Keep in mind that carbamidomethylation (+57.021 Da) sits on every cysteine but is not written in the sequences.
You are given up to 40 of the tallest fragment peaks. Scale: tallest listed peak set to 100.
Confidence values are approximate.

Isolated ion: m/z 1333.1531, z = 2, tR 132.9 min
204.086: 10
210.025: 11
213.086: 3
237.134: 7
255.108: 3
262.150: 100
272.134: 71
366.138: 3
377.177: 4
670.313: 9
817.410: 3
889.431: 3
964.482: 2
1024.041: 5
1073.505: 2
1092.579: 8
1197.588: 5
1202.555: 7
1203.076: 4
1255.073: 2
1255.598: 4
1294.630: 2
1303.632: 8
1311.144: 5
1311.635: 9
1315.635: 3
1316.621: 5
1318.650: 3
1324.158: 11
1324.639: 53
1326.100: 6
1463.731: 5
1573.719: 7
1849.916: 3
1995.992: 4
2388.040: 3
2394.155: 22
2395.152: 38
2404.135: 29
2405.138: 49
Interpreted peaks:
ion	m/z
y2	262.150
y3	377.177
y7	817.410
y8	964.482
y9	1092.579
y12	1463.731
y16	1995.992
y20	2394.155
y20(2+)	1197.588
y21(2+)	1255.073
b2	272.134
b6	670.313
b9	1073.505
b10	1202.555
b13	1573.719
b20	2404.135
y15-H2O	1849.916
b2-NH3	255.108
p-H2O(2+)	1324.158
p-NH3(2+)	1324.639
internal-DP	213.086
y20 13C	2395.152
b20 13C	2405.138
Proposed peptide: RDPTAEQFQEELEKFQQAIDSR - 0.90
Chemical formula: C114H177N33O41 | From protein: Caspase-14 (CASP14, P31944) | Location: 54-75 | Precursor neutral mass: 2664.292 Da | Residues the ladder does not order: P3-E6, Q7-Q9, E11-E13, Q16-I19, S21-R22

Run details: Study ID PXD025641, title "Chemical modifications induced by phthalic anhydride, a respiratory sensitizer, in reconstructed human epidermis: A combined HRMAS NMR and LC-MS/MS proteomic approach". The biological material was derived from Homo sapiens. Recorded for this sample: material: reconstructed human epidermis. The proteins underwent trypsin digestion. Which instrument? Q Exactive HF.